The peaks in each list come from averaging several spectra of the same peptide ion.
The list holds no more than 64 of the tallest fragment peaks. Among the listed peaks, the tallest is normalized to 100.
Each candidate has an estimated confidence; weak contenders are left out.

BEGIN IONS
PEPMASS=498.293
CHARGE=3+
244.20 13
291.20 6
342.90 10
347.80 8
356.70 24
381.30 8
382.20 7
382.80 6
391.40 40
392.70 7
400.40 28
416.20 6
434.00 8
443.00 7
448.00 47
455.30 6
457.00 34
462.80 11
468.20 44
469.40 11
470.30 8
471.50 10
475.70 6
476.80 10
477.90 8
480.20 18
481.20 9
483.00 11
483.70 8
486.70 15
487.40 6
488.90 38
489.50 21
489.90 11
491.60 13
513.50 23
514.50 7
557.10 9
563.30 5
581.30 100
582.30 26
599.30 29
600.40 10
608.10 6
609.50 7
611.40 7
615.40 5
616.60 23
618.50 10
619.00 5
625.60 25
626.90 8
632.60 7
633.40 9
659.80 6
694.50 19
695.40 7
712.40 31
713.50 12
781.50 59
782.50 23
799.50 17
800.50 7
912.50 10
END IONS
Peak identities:
* 244.20 = y2
* 381.30 = y3
* 468.20 = y4
* 581.30 = y5
* 694.50 = y6
* 781.50 = y7
* 391.40 = y7++
* 448.00 = y8++
* 618.50 = y11++
* 599.30 = b5
* 712.40 = b6
* 356.70 = b6++
* 799.50 = b7
* 400.40 = b7++
* 912.50 = b8
* 457.00 = b8++
* 513.50 = b9++
* 557.10 = b10++
* 625.60 = b11++
* 563.30 = y5-H2O
* 616.60 = b11-H2O++
* 347.80 = y6++ or b6-H2O++
* 469.40 = y4 iso1
* 600.40 = b5 iso1
* 713.50 = b6 iso1
* 782.50 = y7 iso1
* 800.50 = b7 iso1
Call: TRPPFISIISHPK
Estimated confidence: 0.99
Molecular formula: C70H113N19O17; Calculated mass: 1491.8562 Da; Protein: Deadenylation-dependent mRNA-decapping factor pdc2 (pdc2, O42958); Position in protein: 518-530

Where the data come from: organism=Schizosaccharomyces pombe. The fragmentation method was CID. Fragment masses are of low resolution, good to about 0.5 m/z.